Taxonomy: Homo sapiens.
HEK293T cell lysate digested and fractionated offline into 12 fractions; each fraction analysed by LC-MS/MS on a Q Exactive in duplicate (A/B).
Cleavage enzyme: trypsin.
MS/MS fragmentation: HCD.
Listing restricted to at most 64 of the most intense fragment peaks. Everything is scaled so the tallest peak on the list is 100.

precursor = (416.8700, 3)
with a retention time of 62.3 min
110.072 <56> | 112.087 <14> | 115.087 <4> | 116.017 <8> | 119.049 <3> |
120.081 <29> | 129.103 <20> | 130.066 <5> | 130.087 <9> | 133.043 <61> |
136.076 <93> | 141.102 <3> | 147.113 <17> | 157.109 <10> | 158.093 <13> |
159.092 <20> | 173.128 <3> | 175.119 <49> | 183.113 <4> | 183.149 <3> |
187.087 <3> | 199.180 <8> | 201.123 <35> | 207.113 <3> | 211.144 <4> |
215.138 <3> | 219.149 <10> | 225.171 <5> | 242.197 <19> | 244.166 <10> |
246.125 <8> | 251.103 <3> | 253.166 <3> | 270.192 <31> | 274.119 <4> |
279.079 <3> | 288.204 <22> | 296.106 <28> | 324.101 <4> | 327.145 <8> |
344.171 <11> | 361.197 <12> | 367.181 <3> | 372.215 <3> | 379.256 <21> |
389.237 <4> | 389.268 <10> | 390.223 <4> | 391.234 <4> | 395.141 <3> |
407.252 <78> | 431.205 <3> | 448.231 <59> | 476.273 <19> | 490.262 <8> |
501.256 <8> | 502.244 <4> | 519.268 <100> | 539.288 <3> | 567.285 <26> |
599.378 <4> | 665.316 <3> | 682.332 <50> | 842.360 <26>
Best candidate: RLHC[Carbamidomethyl]YASWR
Confidence: 0.90
Modified residues: carbamidomethylation on C4; Molecular formula: C55H81N19O13S; Calculated monoisotopic mass: 1247.5982 Da; Backbone bonds with an ion: 7 of 8; From protein: Activin receptor type-2B (ACVR2B, Q13705); Location: 56-64
Matched peaks:
110.072 <56> <immonium H> | 112.087 <14> <immonium R-NH3> | 115.087 <4> <?> | 116.017 <8> <?> | 119.049 <3> <?> |
120.081 <29> <?> | 129.103 <20> <?> | 130.066 <5> <?> | 130.087 <9> <?> | 133.043 <61> <immonium C(cam)> |
136.076 <93> <immonium Y> | 141.102 <3> <?> | 147.113 <17> <?> | 157.109 <10> <y1-H2O> | 158.093 <13> <y1-NH3> |
159.092 <20> <immonium W> | 173.128 <3> <?> | 175.119 <49> <y1> | 183.113 <4> <?> | 183.149 <3> <?> |
187.087 <3> <?> | 199.180 <8> <?> | 201.123 <35> <?> | 207.113 <3> <?> | 211.144 <4> <?> |
215.138 <3> <?> | 219.149 <10> <?> | 225.171 <5> <?> | 242.197 <19> <a2> | 244.166 <10> <?> |
246.125 <8> <internal SW-CO> | 251.103 <3> <?> | 253.166 <3> <b2-NH3> | 270.192 <31> <b2> | 274.119 <4> <internal SW> |
279.079 <3> <?> | 288.204 <22> <?> | 296.106 <28> <internal C[Carbamidomethyl]Y-CO> | 324.101 <4> <internal C[Carbamidomethyl]Y> | 327.145 <8> <y7^3+> |
344.171 <11> <y2-NH3> | 361.197 <12> <y2> | 367.181 <3> <?> | 372.215 <3> <?> | 379.256 <21> <a3> |
389.237 <4> <b3-H2O> | 389.268 <10> <?> | 390.223 <4> <b3-NH3> | 391.234 <4> <?> | 395.141 <3> <internal C[Carbamidomethyl]YA> |
407.252 <78> <b3> | 431.205 <3> <y3-NH3> | 448.231 <59> <y3> | 476.273 <19> <?> | 490.262 <8> <?> |
501.256 <8> <y4-H2O> | 502.244 <4> <y4-NH3> | 519.268 <100> <y4> | 539.288 <3> <a4> | 567.285 <26> <b4> |
599.378 <4> <?> | 665.316 <3> <?> | 682.332 <50> <y5> | 842.360 <26> <y6>